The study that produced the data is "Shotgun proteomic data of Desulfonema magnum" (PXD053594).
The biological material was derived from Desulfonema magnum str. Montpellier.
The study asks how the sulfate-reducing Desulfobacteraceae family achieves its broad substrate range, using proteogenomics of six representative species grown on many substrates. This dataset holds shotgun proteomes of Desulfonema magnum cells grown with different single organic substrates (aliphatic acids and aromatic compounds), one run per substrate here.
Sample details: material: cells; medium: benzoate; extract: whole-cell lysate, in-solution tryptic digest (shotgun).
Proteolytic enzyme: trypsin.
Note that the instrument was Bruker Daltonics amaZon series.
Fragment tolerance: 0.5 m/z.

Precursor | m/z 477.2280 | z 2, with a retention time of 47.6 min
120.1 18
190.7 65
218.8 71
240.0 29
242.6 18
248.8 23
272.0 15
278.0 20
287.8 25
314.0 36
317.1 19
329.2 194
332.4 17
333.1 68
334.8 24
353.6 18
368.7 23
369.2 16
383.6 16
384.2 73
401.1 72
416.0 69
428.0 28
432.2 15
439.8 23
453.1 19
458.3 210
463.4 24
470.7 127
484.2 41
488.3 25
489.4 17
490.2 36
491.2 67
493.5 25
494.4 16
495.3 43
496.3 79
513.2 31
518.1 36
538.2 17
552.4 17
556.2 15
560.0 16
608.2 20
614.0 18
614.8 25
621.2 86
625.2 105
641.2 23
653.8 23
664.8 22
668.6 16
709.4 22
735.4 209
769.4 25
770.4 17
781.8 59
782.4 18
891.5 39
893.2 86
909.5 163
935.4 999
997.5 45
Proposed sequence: AFNYEPGR - strong, 95%
Modifications: none
Elemental formula: C43H60N12O13
Monoisotopic mass: 952.4403 Da
Error: +1.2 ppm
Backbone bonds with an ion: 4 of 7
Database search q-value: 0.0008
Neutral mass: 952.441 Da
Ion assignments: y(3) (329.2) | y(4) (458.3) | y(5) (621.2) | y(6) (735.4) | b(3) (333.1) | b(4) (496.3) | b(5) (625.2) | b(5)-NH3 (608.2)